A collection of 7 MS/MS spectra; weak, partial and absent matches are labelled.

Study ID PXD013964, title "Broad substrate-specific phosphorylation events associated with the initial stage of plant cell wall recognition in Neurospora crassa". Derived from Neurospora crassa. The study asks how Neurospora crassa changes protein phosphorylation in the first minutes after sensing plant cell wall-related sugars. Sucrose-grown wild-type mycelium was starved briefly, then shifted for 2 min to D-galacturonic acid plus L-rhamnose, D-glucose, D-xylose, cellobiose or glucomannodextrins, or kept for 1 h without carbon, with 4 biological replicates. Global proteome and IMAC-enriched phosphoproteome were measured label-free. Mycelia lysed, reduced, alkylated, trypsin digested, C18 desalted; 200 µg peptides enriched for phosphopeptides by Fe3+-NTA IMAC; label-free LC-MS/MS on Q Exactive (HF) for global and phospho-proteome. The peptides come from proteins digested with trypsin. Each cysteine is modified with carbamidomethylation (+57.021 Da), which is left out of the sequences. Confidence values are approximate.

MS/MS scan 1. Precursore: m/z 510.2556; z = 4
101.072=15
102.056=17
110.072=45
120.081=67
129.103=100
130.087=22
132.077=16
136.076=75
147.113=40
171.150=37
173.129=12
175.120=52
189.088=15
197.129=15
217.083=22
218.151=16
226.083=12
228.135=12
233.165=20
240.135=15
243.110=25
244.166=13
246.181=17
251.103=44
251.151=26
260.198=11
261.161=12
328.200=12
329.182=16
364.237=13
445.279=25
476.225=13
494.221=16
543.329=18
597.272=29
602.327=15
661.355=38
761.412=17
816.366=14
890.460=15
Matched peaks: 147.113 y1 +K, 218.151 y2 +A, 445.279 y4 +VQ, 661.355 y6 +SE, 243.110 b2 +NQ, 597.272 b10(2+), 129.103 y1-18, 130.087 y1-17, 329.182 y3-17, 226.083 b2-17, 328.200 a3, 101.072 immonium Q, 102.056 immonium E, 110.072 immonium H, 136.076 immonium Y
Ranked matches:
* NQIGHEHYVDAISEVQAK [0.90]
Elemental formula: C88H136N26O30
Calculated mass: 2036.9916 Da
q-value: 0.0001

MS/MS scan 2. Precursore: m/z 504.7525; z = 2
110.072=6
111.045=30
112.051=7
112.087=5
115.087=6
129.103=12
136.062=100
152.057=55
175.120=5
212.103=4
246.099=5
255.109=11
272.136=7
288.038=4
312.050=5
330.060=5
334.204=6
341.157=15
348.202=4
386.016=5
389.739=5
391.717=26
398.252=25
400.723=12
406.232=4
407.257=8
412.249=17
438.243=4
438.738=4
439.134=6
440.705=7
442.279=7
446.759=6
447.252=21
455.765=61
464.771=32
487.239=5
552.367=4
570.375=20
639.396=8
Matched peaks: 570.375 y5, 272.136 b2 +DR, 439.134 b3 +S[Phospho], 129.103 y1-18, 639.396 y6-98, 398.252 y7-98(2+), 255.109 b2-17, 341.157 b3-98, 455.765 parent-98(2+), 112.087 immonium R-17
Ranked matches:
* DRS[Phospho]PLRGK [0.90]
Elemental formula: C38H70N15O15P
Calculated mass: 1007.4913 Da
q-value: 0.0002

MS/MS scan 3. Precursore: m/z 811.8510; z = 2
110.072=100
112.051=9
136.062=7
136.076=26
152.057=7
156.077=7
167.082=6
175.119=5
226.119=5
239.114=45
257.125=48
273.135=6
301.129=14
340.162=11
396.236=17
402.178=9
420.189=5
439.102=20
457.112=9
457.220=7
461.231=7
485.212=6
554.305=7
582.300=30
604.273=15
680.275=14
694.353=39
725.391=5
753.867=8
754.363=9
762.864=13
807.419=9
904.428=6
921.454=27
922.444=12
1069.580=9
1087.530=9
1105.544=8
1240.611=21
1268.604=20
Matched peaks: 257.125 y2 +HT, 420.189 y3 +Y, 604.273 y5 +PS, 680.275 b6, 239.114 y2-18, 402.178 y3-18, 396.236 b4-98, 582.300 b6-98, 807.419 b8-98, 921.454 b9-98, 461.231 b9-98(2+), 1105.544 b11-98, 1268.604 b12-98, 762.864 parent-98(2+), 226.119 internal PQ, 273.135 internal YH-28, 301.129 internal YH, 340.162 internal PQN, 485.212 internal PSYH, 110.072 immonium H, 136.076 immonium Y
Ranked matches:
* RLGS[Phospho]GEPQNPSYHT [0.90]
Elemental formula: C65H100N21O26P
Calculated mass: 1621.6886 Da
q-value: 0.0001

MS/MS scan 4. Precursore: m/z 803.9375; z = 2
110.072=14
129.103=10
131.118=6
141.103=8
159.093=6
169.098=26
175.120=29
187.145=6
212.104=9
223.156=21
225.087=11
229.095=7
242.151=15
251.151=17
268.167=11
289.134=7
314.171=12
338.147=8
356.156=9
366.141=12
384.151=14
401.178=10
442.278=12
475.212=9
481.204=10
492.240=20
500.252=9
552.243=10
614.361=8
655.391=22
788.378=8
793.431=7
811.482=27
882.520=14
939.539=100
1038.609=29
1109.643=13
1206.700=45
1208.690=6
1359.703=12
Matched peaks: 175.120 y1 +R, 442.278 y4 +GPI, 655.391 y7 +GGV, 811.482 y9 +GV, 882.520 y10 +A, 939.539 y11 +G, 1038.609 y12 +V, 1109.643 y13 +A, 1206.700 y14 +P, 401.178 b5, 212.104 b3-18, 384.151 b5-17, 481.204 b6-17, 552.243 b7-17, 141.103 internal PA-28, 169.098 internal PA, 229.095 internal GGN, 268.167 internal PAV
Ranked matches:
* ATGGNPAVGAGVGGVGPIR [0.99]
Elemental formula: C68H115N23O22
Calculated mass: 1605.8587 Da
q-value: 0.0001

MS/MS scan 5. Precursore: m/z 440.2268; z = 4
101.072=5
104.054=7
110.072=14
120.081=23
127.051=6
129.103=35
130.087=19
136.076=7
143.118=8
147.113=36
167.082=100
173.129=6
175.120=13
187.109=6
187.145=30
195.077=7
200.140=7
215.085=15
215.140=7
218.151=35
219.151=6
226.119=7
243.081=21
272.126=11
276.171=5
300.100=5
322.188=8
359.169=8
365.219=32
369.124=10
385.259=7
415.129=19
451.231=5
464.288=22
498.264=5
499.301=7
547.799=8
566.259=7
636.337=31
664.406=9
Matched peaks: 175.120 y1 +R, 322.188 y2 +F, 451.231 y3 +E, 226.119 y3(2+), 566.259 y4 +D, 110.072 immonium H, 120.081 immonium F, 136.076 immonium Y
Ranked matches:
* KPYTGHLAPGVADEFR [0.90]
Elemental formula: C80H120N22O23
Calculated mass: 1756.8897 Da
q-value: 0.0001

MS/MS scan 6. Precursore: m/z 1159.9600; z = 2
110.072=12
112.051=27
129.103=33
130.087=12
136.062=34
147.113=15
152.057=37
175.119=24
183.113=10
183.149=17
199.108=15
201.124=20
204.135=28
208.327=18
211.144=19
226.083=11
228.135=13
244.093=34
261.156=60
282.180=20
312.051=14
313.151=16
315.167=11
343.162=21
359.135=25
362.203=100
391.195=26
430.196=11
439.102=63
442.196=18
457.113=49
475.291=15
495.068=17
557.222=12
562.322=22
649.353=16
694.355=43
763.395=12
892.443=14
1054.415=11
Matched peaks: 175.119 y1 +R, 391.195 y3 +SE, 201.124 b2 +IS, 1054.415 y20-98(2+), 183.113 b2-18, 282.180 b3-18
Ranked matches:
* ISVQDPSSNATSDNETS[Phospho]DSER [0.30]
* ISVQDPSSNATSDNET[Phospho]SDSER [0.15]
* ISVQDPSSNATS[Phospho]DNETSDSER [0.10]

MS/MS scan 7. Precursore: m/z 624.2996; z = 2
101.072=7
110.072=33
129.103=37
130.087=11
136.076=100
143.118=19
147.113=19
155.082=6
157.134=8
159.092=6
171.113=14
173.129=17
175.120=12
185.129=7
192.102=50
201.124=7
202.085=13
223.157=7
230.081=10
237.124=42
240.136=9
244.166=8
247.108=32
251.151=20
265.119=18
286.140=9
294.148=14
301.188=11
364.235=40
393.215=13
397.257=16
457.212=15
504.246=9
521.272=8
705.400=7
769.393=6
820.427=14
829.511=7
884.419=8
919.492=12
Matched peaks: 147.113 y1 +K, 294.148 y2 +M[Oxidation], 457.212 y3 +Y, 769.393 y6 +AIQ, 884.419 y7 +D, 265.119 b2 +YT, 129.103 y1-18, 130.087 y1-17, 393.215 y3-64, 521.272 y4-64, 919.492 y8-64, 247.108 b2-18, 237.124 a2, 286.140 internal VDA, 101.072 immonium Q, 136.076 immonium Y
Ranked matches:
* YTVDAIQYM[Oxidation]K [0.99]
Elemental formula: C56H86N12O18S
Calculated mass: 1246.5904 Da
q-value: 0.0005